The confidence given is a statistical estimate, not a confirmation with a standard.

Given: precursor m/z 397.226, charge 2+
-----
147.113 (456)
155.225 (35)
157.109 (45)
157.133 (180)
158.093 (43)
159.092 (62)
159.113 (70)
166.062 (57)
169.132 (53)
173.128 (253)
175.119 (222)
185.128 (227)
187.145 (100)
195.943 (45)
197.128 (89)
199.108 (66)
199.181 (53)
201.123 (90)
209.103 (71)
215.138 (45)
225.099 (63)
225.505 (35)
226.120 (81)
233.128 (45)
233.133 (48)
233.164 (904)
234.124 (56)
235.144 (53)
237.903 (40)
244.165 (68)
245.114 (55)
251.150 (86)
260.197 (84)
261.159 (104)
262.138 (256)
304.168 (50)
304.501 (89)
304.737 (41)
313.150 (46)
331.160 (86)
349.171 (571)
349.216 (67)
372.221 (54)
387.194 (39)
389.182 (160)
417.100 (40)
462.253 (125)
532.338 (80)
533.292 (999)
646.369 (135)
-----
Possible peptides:
1. FIALSDK (0.99)
Molecular formula: C37H60N8O11
Cleavages seen: 6 of 6
Organism: Homo sapiens
Residues whose order the peaks leave open: none
Fragment assignments:
147.113 → y1
157.133 → internal-IA-CO
173.128 → internal-LS-CO
185.128 → internal-IA
201.123 → internal-LS
233.164 → a2
245.114 → y2-NH3
261.159 → b2
262.138 → y2
331.160 → y3-H2O
349.171 → y3
462.253 → y4
533.292 → y5
646.369 → y6

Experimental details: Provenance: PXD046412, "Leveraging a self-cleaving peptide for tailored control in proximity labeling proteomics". The material is from Homo sapiens. The study tests a T2A self-cleaving peptide and a non-cleavable mutant as matched controls for TurboID proximity labeling, so that the protein of interest is present in both experimental and control setups. It is applied to find interactors of the glucocorticoid receptor and the SARS-CoV-2 nucleocapsid and NSP7 proteins in doxycycline-inducible human cells. Conditions of this sample: material: cells; extract: streptavidin pull-down of biotinylated proteins. Protein cleavage by trypsin. Instrument = Q Exactive HF. Multiply charged fragments may be listed at their singly charged m/z, since the data were charge-deconvoluted.